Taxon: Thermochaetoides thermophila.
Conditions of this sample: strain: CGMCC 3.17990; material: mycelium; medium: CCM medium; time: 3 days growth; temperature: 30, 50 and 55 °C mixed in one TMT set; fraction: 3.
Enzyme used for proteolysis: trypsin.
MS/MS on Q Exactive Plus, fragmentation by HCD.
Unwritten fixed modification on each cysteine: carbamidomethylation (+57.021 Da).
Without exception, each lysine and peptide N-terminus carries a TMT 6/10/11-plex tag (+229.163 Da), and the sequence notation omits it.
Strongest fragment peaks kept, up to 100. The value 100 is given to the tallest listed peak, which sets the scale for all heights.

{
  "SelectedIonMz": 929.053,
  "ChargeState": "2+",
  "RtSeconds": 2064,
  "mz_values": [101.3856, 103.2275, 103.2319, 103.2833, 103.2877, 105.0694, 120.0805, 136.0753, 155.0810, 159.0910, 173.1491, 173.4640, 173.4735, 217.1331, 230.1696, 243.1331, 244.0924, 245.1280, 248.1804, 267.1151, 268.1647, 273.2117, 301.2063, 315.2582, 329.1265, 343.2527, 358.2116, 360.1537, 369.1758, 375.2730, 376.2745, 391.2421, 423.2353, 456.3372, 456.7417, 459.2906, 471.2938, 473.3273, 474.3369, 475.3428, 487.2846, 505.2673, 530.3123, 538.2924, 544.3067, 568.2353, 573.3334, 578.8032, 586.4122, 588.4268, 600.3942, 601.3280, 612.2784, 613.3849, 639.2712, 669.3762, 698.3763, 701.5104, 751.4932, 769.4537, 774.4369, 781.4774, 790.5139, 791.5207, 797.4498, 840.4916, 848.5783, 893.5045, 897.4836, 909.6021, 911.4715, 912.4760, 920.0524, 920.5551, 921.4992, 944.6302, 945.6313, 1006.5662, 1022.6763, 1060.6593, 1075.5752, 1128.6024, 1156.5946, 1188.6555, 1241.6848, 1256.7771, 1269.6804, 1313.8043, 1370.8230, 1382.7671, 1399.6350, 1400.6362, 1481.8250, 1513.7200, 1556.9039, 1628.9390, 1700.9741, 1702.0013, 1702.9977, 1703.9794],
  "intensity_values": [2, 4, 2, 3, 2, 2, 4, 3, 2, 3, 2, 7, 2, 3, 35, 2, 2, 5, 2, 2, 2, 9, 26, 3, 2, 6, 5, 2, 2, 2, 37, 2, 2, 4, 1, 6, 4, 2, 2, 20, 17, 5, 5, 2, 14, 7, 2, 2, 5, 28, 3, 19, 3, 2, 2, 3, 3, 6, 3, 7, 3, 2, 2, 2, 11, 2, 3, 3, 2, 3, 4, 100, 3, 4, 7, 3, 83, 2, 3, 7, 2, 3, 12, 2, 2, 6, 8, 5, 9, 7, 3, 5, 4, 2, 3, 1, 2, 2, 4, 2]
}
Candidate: AWGGPVDPFILVK
Probability: 99%
Formula: C85[13C]8H143N17[15N]2O20; Intensity explained: 76%; Cleavages seen: 12 of 12; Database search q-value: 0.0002; Protein match: Membrane protein (Ptm1)-like protein (CTHT_0070800, G0SFH1); Neutral mass: 1856.091 Da
Annotated peaks:
- 120.0805: immonium F
- 155.0810: GP internal
- 159.0910: immonium W
- 217.1331: PF-28 internal
- 230.1696: cleaved tag
- 245.1280: PF internal
- 273.2117: a1
- 301.2063: b1
- 358.2116: PFI internal
- 360.1537: DPF internal
- 369.1758: GPVD internal
- 376.2745: y1
- 459.2906: a2
- 471.2938: PFIL internal
- 475.3428: y2
- 487.2846: b2
- 544.3067: b3
- 573.3334: a4
- 588.4268: y3
- 601.3280: b4
- 698.3763: b5
- 701.5104: y4
- 769.4537: a6
- 797.4498: b6
- 848.5783: y5
- 912.4760: b7
- 920.0524: precursor-18^2
- 920.5551: precursor-18^2 isotope
- 945.6313: y6
- 1060.6593: y7
- 1128.6024: a9
- 1156.5946: b9
- 1241.6848: a10
- 1256.7771: y9
- 1269.6804: b10
- 1313.8043: y10
- 1370.8230: y11
- 1382.7671: b11
- 1481.8250: b12
- 1556.9039: y12